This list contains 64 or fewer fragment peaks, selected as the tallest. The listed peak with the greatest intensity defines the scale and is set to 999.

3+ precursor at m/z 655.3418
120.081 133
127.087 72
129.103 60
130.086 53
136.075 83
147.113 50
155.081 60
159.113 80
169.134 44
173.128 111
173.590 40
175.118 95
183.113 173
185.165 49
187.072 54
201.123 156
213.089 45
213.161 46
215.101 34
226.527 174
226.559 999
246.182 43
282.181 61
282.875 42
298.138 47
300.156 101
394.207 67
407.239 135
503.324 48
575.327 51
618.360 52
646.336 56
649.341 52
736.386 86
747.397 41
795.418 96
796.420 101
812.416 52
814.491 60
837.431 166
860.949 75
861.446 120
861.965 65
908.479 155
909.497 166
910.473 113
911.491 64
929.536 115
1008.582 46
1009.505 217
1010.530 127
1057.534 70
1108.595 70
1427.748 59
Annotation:
y1 +R: 175.118
y4 +LSK: 503.324
y5 +D: 618.360
y6 +E: 747.397
y7 +Y: 910.473
y8 +F: 1057.534
y13^2+: 812.416
y14^2+ +P: 860.949
a2: 159.113
prec-H2O^3+: 649.341
imm F: 120.081
imm Y: 136.075
y14^2+ 13C: 861.446
Sequence: VSGPPVQELFYEDLSKR (near certain, 99%)
Molecular formula: C89H138N22O28; Monoisotopic mass: 1963.0051 Da; Error: -0.8 ppm; Cleavages seen: 8 of 16; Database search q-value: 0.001; Precursor neutral mass: 1963.004 Da; Order not fixed by the main ion series: V1-G3, P5-L9, L14-K16

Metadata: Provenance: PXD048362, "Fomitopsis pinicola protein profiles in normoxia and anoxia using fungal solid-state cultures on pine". This sample is of Fomitopsis pinicola origin. Proteins run briefly into SDS-PAGE, excised as a single band, trypsin digested; peptides analysed by LC-MS/MS on an Orbitrap (Q-Exactive HF / Exploris 480). The digest was prepared with trypsin. These spectra were measured on Orbitrap Exploris 480.